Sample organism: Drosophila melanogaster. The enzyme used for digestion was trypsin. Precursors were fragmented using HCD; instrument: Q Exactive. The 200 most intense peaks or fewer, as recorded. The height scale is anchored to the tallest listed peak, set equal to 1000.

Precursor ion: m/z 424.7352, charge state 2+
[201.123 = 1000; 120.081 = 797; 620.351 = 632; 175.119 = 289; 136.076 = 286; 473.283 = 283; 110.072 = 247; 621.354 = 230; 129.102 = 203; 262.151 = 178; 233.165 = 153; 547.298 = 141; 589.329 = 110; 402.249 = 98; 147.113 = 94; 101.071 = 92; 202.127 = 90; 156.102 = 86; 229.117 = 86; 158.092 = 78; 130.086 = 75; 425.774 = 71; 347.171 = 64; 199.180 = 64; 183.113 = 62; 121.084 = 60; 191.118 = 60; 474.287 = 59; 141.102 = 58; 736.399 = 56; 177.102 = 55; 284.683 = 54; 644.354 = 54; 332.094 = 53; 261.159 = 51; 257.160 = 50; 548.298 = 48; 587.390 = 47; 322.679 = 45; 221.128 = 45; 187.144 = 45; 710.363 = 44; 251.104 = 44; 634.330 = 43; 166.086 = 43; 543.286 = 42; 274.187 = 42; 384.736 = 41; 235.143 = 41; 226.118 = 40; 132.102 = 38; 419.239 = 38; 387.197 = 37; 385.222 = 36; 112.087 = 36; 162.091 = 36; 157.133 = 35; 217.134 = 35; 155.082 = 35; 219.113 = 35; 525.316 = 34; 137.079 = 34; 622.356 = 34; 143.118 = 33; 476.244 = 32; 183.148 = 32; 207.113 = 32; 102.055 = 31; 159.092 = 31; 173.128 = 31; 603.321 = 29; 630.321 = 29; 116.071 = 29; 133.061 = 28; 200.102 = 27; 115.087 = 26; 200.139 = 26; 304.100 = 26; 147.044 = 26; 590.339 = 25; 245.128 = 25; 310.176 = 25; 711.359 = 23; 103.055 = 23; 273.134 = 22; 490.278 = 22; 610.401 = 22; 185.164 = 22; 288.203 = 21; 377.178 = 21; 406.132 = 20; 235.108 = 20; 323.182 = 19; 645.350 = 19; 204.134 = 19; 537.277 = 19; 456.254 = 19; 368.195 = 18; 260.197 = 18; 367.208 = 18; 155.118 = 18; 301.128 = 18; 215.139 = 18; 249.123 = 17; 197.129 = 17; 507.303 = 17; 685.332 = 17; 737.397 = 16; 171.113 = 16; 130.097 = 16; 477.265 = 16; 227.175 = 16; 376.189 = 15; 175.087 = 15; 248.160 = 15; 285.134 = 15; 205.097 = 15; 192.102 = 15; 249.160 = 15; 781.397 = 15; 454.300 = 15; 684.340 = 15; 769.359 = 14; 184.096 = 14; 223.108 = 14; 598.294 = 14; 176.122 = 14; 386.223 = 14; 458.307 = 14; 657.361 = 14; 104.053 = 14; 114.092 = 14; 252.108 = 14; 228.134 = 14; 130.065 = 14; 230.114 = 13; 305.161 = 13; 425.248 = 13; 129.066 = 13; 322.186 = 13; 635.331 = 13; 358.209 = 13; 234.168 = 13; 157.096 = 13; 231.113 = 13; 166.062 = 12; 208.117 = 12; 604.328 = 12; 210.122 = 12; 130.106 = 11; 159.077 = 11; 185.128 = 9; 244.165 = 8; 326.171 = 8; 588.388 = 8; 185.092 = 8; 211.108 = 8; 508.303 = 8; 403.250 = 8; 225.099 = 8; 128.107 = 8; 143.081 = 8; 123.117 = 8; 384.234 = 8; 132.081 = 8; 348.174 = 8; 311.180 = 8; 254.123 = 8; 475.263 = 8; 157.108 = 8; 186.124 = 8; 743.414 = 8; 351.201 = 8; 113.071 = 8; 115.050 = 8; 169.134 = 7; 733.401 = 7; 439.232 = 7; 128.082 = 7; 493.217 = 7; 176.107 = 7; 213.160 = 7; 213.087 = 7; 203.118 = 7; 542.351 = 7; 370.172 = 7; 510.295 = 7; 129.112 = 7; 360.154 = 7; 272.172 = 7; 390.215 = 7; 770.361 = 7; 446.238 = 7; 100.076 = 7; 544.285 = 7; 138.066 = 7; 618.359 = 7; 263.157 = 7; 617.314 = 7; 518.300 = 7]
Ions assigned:
201.123: a2
120.081: immonium F
620.351: y5
175.119: y1
473.283: y4
621.354: y5 M+1
233.165: internal IF-CO
402.249: y3
101.071: immonium Q
202.127: a2 M+1
229.117: b2
158.092: y1-NH3
347.171: internal FAQ
121.084: immonium F M+1
191.118: internal FA-CO
474.287: y4 M+1
261.159: internal IF
257.160: y2-NH3
274.187: y2
385.222: y3-NH3
112.087: immonium R-NH3
219.113: internal FA
622.356: y5 M+2
603.321: y5-NH3
200.102: internal AQ
200.139: internal QV-CO
456.254: y4-NH3
376.189: b3
176.122: y1 M+1
386.223: y3-NH3 M+1
228.134: internal QV
234.168: internal IF-CO M+1
604.328: y5-NH3 M+1
211.108: b2-H2O
403.250: y3 M+1
384.234: y3-H2O
348.174: internal FAQ M+1
157.108: y1-H2O
446.238: internal FAQV
Rank 1: DIFAQVR (good)
Mods: none; Chemical formula: C38H61N11O11; Calculated monoisotopic mass: 847.4552 Da; Backbone bonds with an ion: 5 of 6